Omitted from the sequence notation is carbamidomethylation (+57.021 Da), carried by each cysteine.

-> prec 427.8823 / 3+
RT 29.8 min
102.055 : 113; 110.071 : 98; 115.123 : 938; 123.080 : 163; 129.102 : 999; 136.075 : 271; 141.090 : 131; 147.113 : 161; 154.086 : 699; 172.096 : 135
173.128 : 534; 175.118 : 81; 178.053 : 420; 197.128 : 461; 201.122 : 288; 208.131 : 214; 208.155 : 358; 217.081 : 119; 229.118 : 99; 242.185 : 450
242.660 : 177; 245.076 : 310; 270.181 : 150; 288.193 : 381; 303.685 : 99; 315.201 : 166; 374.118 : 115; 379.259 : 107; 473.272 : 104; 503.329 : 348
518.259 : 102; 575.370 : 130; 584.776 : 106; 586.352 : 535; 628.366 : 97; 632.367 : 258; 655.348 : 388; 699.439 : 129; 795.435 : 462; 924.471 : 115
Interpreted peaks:
* 102.06 = immonium E
* 129.10 = y1-H2O
* 136.08 = immonium Y
* 147.11 = y1
* 201.12 = a2
* 229.12 = b2
* 374.12 = int. DEE
* 503.33 = y4
* 518.26 = y8-H2O²⁺
* 584.78 = y9²⁺
* 632.37 = y5
* 795.44 = y6
* 924.47 = y7
Leading candidate: LDEEYESLRK (0.99)
Modifications: none | Formula: C55H88N14O21 | Theoretical neutral mass: 1280.6248 Da | Matched intensity: 31% | Bonds covered: 7 of 9 | Protein's organism: Amycolatopsis mediterranei

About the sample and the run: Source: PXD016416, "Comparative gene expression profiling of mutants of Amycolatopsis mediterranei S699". Sample source (organism): Amycolatopsis mediterranei S699. Sample conditions: material: cells. The digest was prepared with trypsin. Instrument for these spectra: Q Exactive.